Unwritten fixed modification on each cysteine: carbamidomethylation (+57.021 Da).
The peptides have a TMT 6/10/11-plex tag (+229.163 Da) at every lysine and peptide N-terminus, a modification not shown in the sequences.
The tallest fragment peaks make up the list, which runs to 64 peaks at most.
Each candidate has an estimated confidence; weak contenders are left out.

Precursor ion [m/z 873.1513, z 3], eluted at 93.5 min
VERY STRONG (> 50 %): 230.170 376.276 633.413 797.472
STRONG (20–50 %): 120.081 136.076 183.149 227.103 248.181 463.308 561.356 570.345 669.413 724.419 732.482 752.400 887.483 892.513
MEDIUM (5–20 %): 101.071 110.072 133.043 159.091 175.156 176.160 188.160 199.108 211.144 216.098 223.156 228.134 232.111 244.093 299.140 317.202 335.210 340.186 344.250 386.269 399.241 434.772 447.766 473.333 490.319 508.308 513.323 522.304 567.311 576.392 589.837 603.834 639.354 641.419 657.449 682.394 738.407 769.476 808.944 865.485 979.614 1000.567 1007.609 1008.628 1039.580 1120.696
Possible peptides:
1. SPVGVQPILNENTFCVGLSK (high)
Modified residues: only the fixed ones | Elemental formula: C111[13C]8H195N27[15N]2O34S | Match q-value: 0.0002
Ions assigned:
376.276 → y1
463.308 → y2
576.392 → y3
633.413 → y4
732.482 → y5
892.513 → y6
1039.580 → y7
317.202 → b1
513.323 → b3
570.345 → b4
669.413 → b5
797.472 → b6
1007.609 → b8
1120.696 → b9
641.419 → a5
769.476 → a6
979.614 → a8
183.149 → internal PI-CO
211.144 → internal PI
216.098 → internal NT
228.134 → internal VQ
244.093 → internal NE
567.311 → internal PILNE
101.071 → imm(Q)
120.081 → imm(F)
133.043 → imm(C(cam))
230.170 → cleaved tag

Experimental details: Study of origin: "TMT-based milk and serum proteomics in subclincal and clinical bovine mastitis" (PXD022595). The origin of the sample is Bos taurus. Recorded for this sample: material: serum. enzyme=trypsin. MS/MS acquired on Q Exactive.